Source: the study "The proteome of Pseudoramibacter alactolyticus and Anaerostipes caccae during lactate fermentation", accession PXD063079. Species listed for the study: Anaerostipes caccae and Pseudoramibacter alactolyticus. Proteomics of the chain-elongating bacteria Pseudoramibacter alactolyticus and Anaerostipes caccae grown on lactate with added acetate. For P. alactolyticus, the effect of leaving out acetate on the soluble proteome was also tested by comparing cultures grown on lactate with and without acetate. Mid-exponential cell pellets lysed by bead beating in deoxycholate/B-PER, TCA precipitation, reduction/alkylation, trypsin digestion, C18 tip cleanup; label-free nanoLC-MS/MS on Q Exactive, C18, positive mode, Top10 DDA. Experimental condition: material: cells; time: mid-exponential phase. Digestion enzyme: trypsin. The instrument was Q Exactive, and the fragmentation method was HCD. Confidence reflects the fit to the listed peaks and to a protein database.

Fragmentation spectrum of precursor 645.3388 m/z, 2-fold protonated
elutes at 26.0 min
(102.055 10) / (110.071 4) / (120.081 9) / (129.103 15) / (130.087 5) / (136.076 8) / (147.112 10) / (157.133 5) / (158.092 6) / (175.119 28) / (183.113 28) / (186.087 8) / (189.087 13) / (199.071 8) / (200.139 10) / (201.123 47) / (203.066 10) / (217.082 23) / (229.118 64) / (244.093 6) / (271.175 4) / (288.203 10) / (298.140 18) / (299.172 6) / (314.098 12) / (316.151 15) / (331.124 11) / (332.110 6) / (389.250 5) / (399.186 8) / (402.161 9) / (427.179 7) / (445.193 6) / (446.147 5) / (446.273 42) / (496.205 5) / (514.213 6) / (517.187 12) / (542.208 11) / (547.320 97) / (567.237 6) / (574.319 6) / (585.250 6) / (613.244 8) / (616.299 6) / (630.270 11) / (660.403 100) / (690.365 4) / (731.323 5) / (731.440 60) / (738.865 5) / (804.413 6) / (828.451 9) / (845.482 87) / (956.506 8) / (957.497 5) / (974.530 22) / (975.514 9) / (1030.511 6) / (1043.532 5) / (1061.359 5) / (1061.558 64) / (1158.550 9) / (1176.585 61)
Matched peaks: 175.119 [y1 +R], 288.203 [y2 +L], 389.250 [y3 +T], 446.273 [y4 +G], 547.320 [y5 +T], 660.403 [y6 +L], 731.440 [y7 +A], 845.482 [y8 +N], 974.530 [y9 +E], 1061.558 [y10 +S], 1176.585 [y11 +D], 229.118 [b2 +ID], 316.151 [b3 +S], 445.193 [b4 +E], 630.270 [b6 +NA], 158.092 [y1-NH3], 271.175 [y2-NH3], 828.451 [y8-NH3], 957.497 [y9-NH3], 298.140 [b3-H2O], 427.179 [b4-H2O], 542.208 [b5-NH3], 613.244 [b6-NH3], 201.123 [a2], 186.087 [int. NA], 189.087 [int. SE-CO], 199.071 [int. SE-H2O], 203.066 [int. DS], 217.082 [int. SE], 244.093 [int. EN], 299.172 [int. NAL], 314.098 [int. DSE-H2O], 331.124 [int. SEN], 332.110 [int. DSE], 402.161 [int. SENA], 102.055 [Imm-E]
Top hit: IDSENALTGTLR, almost certain, 99%
Modified residues: none
Theoretical neutral mass: 1288.6623 Da
Mass error: +0.6 ppm
Backbone bonds with an ion: 11 of 11
Source protein: LemA family protein (HMP0721_0294, E6ME61)
Observed mass: 1288.663 Da
Order not shown by the fragments: none